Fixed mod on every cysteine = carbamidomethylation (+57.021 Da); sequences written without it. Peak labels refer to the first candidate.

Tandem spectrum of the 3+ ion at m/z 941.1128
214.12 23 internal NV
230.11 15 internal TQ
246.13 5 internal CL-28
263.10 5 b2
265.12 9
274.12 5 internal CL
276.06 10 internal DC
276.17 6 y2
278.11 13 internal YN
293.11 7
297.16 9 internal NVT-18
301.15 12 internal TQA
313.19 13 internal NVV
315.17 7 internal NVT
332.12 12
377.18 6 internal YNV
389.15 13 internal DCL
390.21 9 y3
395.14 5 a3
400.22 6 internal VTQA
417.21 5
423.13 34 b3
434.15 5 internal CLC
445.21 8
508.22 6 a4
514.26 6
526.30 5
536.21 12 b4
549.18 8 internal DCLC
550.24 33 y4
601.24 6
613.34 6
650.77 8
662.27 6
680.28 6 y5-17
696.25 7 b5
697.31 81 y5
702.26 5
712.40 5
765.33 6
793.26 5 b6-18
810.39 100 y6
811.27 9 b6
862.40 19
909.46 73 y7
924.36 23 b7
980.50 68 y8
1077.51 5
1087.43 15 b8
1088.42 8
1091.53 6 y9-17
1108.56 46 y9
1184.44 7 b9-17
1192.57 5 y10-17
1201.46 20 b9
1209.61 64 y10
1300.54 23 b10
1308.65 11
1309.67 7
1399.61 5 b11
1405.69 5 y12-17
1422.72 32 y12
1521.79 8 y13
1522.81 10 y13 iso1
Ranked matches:
#1 FDCLCDLYNVVNVTQAVIFCNTR (very high)
Modified residues: only the fixed ones; Precursor mass error: +4.7 ppm; Share of listed intensity explained: 86%; Backbone bonds with an ion: 19 of 22; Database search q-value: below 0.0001; Order not fixed by the main ion series: F1-D2, N12-V13, T22-R23

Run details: The runs appear to be proteomic (1 µg total) injections of what may be sand samples, possibly extracted with acetic acid. They fall into two groups (e1 and e2) with three runs each. The proteins had been digested by trypsin. Fragmented using HCD.